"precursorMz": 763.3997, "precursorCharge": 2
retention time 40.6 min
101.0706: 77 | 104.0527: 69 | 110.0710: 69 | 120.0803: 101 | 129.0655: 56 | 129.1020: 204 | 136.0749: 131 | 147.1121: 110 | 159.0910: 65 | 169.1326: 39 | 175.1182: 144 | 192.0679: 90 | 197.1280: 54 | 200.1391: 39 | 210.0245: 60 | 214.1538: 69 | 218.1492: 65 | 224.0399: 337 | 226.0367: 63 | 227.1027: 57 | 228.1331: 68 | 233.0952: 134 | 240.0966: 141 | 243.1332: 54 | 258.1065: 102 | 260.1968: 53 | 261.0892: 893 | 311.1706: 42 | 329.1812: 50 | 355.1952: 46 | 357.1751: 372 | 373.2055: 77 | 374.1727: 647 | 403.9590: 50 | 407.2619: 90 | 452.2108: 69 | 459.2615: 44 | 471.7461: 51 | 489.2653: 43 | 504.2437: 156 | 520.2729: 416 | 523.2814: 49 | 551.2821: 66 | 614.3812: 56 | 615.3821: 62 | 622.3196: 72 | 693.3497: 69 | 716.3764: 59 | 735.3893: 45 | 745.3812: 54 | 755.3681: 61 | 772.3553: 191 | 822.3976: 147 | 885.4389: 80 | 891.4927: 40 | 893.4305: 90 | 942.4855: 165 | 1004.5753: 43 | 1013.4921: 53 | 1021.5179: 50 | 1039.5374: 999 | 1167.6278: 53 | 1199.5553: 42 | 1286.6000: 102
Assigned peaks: y_1 at 147.1121, y_2 at 218.1492, y_5 at 489.2653, y_9 at 942.4855, y_9^2 at 471.7461, y_10 at 1039.5374, y_10^2 at 520.2729, b_2 at 261.0892, b_3 at 374.1727, y_1-H2O at 129.1020, y_2-H2O at 200.1391, y_3-H2O at 329.1812, y_10-H2O at 1021.5179, a_2 at 233.0952, internal PE at 227.1027, internal QV at 228.1331, internal EQ-H2O at 240.0966, internal EL at 243.1332, internal EQ at 258.1065, internal EQV at 357.1751, internal PPEQ at 452.2108, internal PPEQV at 551.2821, internal PPEQVA at 622.3196, Q immonium at 101.0706, M immonium at 104.0527
Sequence: MELLPPEQVAAEAK
Estimated confidence: 0.99
Mods: none; Calculated mass: 1524.7858 Da; Matched intensity: 62%; Cleavages seen: 7 of 13; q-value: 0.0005; Residues the ladder does not order: M1-E2, P6-V9, A10-E12

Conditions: Digestion enzyme: trypsin. Which instrument? Q Exactive HF.